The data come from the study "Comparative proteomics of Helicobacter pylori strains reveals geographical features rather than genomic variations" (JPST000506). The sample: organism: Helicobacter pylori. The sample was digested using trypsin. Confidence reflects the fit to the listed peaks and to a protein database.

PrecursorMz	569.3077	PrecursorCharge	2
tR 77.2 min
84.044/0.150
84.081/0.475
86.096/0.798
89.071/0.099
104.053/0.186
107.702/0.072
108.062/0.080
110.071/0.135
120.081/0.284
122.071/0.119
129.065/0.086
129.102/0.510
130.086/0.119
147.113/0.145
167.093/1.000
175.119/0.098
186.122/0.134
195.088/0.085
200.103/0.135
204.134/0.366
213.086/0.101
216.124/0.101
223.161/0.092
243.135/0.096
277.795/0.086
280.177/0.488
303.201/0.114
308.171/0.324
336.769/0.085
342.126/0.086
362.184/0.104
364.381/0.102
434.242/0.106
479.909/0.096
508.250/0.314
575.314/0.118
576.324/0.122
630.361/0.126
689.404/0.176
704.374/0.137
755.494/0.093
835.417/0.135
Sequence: [Carbamidomethyl]-HLAEPVMVGK [0.50] / H[Carbamidomethyl]LAEPVMVGK [0.40]
These differ only in where the modification sits.
From protein: Bifunctional DNA-directed RNA polymerase subunit beta-beta' (rpoBC, O25806)
Taxon: Helicobacter pylori
Precursor neutral mass: 1136.601 Da
What each peak is under the best match: 84.044 imm. E-H2O, 84.081 imm. K-NH3, 86.096 imm. L/I, 104.053 imm. M, 110.071 imm. H, 129.102 y1-H2O+, 130.086 y1-NH3+, 147.113 y1+, 167.093 a1+, 186.122 y2-H2O+, 195.088 b1+, 204.134 y2+, 280.177 a2+, 303.201 y3+, 308.171 b2+, 434.242 y4+, 508.250 b4+, 630.361 y6+, 704.374 b6+, 835.417 b7+